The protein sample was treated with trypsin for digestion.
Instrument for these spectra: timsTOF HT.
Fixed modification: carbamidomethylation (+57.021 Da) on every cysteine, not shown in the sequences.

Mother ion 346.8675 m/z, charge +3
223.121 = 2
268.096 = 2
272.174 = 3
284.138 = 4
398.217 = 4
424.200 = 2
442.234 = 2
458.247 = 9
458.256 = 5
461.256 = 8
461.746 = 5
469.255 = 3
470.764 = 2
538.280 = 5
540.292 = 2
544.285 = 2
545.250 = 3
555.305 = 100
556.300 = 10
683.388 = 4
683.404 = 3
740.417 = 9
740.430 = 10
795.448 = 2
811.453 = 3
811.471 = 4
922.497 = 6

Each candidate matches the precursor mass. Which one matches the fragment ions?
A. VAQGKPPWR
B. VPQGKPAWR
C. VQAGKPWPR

Best fit: C
Matches among the b and y ions: 4 for A, 0 for B and 6 for C.

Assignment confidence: 99%
Explained peaks:
m/z 272.17: y2
m/z 284.14: int. PW
m/z 458.25: y3
m/z 461.75: y8-NH3++
m/z 469.26: int. GKPW
m/z 538.28: y4-NH3
m/z 555.31: y4
m/z 683.40: y5
m/z 740.42: y6
m/z 811.45: y7
m/z 922.50: y8-NH3